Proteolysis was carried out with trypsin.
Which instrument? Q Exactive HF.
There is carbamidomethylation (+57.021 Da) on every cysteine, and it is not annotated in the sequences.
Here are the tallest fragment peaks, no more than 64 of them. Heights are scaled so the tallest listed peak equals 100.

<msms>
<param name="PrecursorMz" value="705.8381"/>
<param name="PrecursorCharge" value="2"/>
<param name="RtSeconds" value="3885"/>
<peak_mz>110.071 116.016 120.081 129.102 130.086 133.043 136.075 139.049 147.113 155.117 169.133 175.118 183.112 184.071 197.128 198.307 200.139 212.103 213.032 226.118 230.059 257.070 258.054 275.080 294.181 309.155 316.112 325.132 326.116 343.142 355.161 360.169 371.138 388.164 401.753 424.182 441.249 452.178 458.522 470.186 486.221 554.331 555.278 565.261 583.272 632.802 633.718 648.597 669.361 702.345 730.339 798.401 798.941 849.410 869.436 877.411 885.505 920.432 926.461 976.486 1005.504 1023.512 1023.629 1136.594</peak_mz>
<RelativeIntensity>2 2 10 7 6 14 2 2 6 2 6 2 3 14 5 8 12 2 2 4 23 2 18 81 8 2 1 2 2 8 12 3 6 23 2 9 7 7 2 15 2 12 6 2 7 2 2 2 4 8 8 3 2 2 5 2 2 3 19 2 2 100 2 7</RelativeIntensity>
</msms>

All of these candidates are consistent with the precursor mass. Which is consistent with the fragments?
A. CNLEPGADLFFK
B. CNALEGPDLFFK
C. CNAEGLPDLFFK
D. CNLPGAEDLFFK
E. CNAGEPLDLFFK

D

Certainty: high
Peak identities:
147.113 y1
294.181 y2
441.249 y3
554.331 y4
669.361 y5
798.401 y6
869.436 y7
926.461 y8
1023.512 y9
1136.594 y10
275.080 b2
388.164 b3
129.102 y1-H2O
130.086 y1-NH3
1005.504 y9-H2O
257.070 b2-H2O
258.054 b2-NH3
371.138 b3-NH3
133.043 a1
360.169 a3
226.118 int. PGA
316.112 int. AED
355.161 int. PGAE
470.186 int. PGAED
583.272 int. PGAEDL
120.081 immonium F